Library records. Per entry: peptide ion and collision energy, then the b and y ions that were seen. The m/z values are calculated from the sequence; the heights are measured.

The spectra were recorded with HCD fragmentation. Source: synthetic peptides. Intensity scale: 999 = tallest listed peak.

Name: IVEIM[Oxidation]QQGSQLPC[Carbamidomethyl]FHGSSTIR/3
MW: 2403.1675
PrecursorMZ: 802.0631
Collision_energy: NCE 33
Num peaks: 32
175.12 187 y1
213.16 613 b2
288.20 20 y2
342.20 606 b3
379.20 75 y7++
389.25 39 y3
452.74 35 y8++
455.29 72 b4
476.28 46 y4
532.75 64 y9++
563.31 98 y5
581.28 819 y10++
602.32 26 b5
620.34 460 y6
637.82 208 y11++
730.38 23 b6
745.36 122 y13++
757.40 291 y7
773.88 229 y14++
837.90 74 y15++
858.44 65 b7
892.93 92 b15++
901.93 95 y16++
904.46 163 y8
975.45 112 y17++
1008.47 45 b18++
1064.49 140 y9
1096.51 58 y19++
1161.55 999 y10
1274.63 106 y11
1402.69 44 y12
1546.74 89 y14

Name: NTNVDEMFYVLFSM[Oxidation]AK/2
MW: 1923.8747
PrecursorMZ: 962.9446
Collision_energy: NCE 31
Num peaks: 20
147.11 24 y1
216.10 999 b2
218.15 51 y2
330.14 269 b3
365.19 141 y3
429.21 207 b4
452.22 390 y4
544.24 33 b5
599.29 394 y5
673.28 36 b6
712.37 392 y6
804.32 39 b7
811.44 255 y7
951.39 48 b8
974.50 406 y8
1121.57 369 y9
1252.61 220 y10
1381.65 153 y11
1496.68 370 y12
1595.75 42 y13

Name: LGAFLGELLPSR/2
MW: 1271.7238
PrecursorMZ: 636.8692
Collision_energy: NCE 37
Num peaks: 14
171.11 338 b2
175.12 132 y1
242.15 360 b3
262.15 19 y2
359.20 299 y3
389.22 101 b4
472.29 153 y4
585.37 230 y5
714.41 114 y6
771.44 999 y7
884.52 417 y8
1031.59 134 y9
1102.63 30 y10
1159.65 94 y11

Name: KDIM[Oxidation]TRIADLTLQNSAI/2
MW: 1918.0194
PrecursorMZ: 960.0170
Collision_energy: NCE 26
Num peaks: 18
203.14 87 y2
244.13 90 b2
404.21 100 y4
532.27 234 y5
637.84 99 b11++
645.36 120 y6
694.38 150 b12++
746.40 146 y7
758.41 557 b13++
815.44 674 b14++
858.95 693 b15++
874.48 100 b7
894.47 999 b16++
945.52 162 b8
1060.55 284 b9
1173.63 207 b10
1274.68 128 b11
1387.76 186 b12

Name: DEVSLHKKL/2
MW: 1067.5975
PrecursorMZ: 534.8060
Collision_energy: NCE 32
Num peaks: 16
132.10 54 y1
245.08 999 b2
260.20 216 y2
344.15 100 b3
363.24 111 y6++
388.29 192 y3
412.77 378 y7++
431.18 60 b4
469.26 317 b8++
477.29 131 y8++
525.35 236 y4
638.43 158 y5
681.32 89 b6
725.47 590 y6
809.42 139 b7
824.54 342 y7

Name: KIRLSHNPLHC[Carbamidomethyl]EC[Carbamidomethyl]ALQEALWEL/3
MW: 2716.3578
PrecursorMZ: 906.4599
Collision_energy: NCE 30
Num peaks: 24
132.10 99 y1
261.14 96 y2
425.26 75 b7++
447.22 172 y3
473.78 25 b8++
511.37 19 b4
530.32 28 b9++
598.85 71 b10++
678.87 27 b11++
735.46 48 b6
743.39 105 b12++
823.41 120 b13++
849.51 184 b7
858.92 495 b14++
888.45 68 y7
915.47 616 b15++
979.50 395 b16++
1044.02 413 b17++
1059.64 79 b9
1079.54 999 b18++
1136.08 854 b19++
1196.70 43 b10
1229.12 131 b20++
1485.77 38 b12

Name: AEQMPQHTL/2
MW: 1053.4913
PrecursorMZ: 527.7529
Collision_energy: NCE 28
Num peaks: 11
201.09 289 b2
233.15 51 y2
298.16 195 y5++
329.15 607 b3
370.21 219 y3
427.71 68 y7++
460.19 63 b4
498.27 48 y4
595.32 999 y5
726.36 358 y6
854.42 130 y7

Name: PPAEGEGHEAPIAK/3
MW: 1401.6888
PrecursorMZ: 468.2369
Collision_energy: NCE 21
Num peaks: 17
147.11 153 y1
218.15 98 y2
383.22 73 y7++
388.17 235 b8++
411.73 325 y8++
428.29 95 y4
452.69 212 b9++
488.21 236 b10++
499.32 99 y5
504.76 516 y10++
536.74 83 b11++
581.26 121 b6
593.28 237 b12++
604.80 144 y12++
628.37 189 y6
628.80 260 b13++
653.33 999 y13++

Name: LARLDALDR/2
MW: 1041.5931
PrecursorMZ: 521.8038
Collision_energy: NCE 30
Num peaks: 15
175.12 999 y1
185.13 88 b2
290.15 19 y2
341.23 97 b3
403.23 20 y3
429.74 24 y7++
454.31 19 b4
465.26 53 y8++
474.27 547 y4
569.34 567 b5
589.29 151 y5
640.38 192 b6
702.38 210 y6
753.46 173 b7
868.49 855 b8

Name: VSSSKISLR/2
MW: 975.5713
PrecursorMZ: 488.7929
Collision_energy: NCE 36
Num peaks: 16
175.12 271 y1
187.11 186 b2
274.14 6 b3
288.20 45 y2
308.71 114 y5++
352.23 211 y6++
361.17 8 b4
375.24 556 y3
395.74 337 y7++
439.26 783 y8++
488.32 999 y4
602.35 22 b6
616.41 376 y5
703.45 498 y6
790.48 733 y7
877.51 684 y8